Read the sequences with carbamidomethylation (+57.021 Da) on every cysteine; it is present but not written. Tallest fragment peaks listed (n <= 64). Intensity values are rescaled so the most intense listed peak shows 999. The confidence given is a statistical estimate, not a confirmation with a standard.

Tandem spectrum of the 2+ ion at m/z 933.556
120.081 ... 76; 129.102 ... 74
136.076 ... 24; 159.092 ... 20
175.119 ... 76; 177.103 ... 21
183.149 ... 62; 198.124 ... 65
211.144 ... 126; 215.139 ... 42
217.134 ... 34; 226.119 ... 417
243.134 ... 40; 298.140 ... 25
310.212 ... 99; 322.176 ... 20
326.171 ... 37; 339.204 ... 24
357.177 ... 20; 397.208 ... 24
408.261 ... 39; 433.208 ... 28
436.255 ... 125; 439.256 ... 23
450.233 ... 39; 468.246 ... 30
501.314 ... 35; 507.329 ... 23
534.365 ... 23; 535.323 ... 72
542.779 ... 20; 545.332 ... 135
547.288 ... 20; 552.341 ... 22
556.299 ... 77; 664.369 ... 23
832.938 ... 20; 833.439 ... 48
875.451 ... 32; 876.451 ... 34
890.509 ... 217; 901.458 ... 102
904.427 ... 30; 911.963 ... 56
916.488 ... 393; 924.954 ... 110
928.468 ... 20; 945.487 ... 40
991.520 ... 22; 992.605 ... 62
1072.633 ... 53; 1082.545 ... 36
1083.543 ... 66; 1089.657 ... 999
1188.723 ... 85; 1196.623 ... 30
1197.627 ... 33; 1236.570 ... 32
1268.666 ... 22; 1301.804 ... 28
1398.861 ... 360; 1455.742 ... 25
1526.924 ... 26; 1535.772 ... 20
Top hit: ELPQPLVPPLLLPHFR
Confidence: secure
Alternatives: none
Identified fragments:
120.081 ... 76 <imm(F)>; 129.102 ... 74 <unassigned>
136.076 ... 24 <unassigned>; 159.092 ... 20 <unassigned>
175.119 ... 76 <y1>; 177.103 ... 21 <unassigned>
183.149 ... 62 <internal LP-28>; 198.124 ... 65 <internal PQ-28>
211.144 ... 126 <internal LP>; 215.139 ... 42 <a2>
217.134 ... 34 <unassigned>; 226.119 ... 417 <internal PQ>
243.134 ... 40 <b2>; 298.140 ... 25 <unassigned>
310.212 ... 99 <internal PLV>; 322.176 ... 20 <b3-18>
326.171 ... 37 <unassigned>; 339.204 ... 24 <internal LPQ>
357.177 ... 20 <unassigned>; 397.208 ... 24 <unassigned>
408.261 ... 39 <unassigned>; 433.208 ... 28 <unassigned>
436.255 ... 125 <internal LPQP>; 439.256 ... 23 <unassigned>
450.233 ... 39 <b4-18>; 468.246 ... 30 <b4>
501.314 ... 35 <unassigned>; 507.329 ... 23 <unassigned>
534.365 ... 23 <internal PPLLL>; 535.323 ... 72 <internal PQPLV>
542.779 ... 20 <unassigned>; 545.332 ... 135 <y9^2+>
547.288 ... 20 <b5-18>; 552.341 ... 22 <unassigned>
556.299 ... 77 <y4>; 664.369 ... 23 <unassigned>
832.938 ... 20 <unassigned>; 833.439 ... 48 <unassigned>
875.451 ... 32 <unassigned>; 876.451 ... 34 <unassigned>
890.509 ... 217 <unassigned>; 901.458 ... 102 <unassigned>
904.427 ... 30 <unassigned>; 911.963 ... 56 <unassigned>
916.488 ... 393 <unassigned>; 924.954 ... 110 <unassigned>
928.468 ... 20 <unassigned>; 945.487 ... 40 <unassigned>
991.520 ... 22 <unassigned>; 992.605 ... 62 <y8>
1072.633 ... 53 <y9-17>; 1082.545 ... 36 <unassigned>
1083.543 ... 66 <unassigned>; 1089.657 ... 999 <y9>
1188.723 ... 85 <y10>; 1196.623 ... 30 <unassigned>
1197.627 ... 33 <unassigned>; 1236.570 ... 32 <unassigned>
1268.666 ... 22 <unassigned>; 1301.804 ... 28 <y11>
1398.861 ... 360 <y12>; 1455.742 ... 25 <unassigned>
1526.924 ... 26 <y13>; 1535.772 ... 20 <unassigned>

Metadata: The analysed material came from Homo sapiens. Sample conditions: clinical group: histologically normal; time: adult; material: natural killer cells; extract: basic reversed-phase peptide fractionation; method: basic reversed-phase fractionation, LTQ Orbitrap Elite; fraction: 03. Proteolysis: trypsin. The fragmentation method was HCD.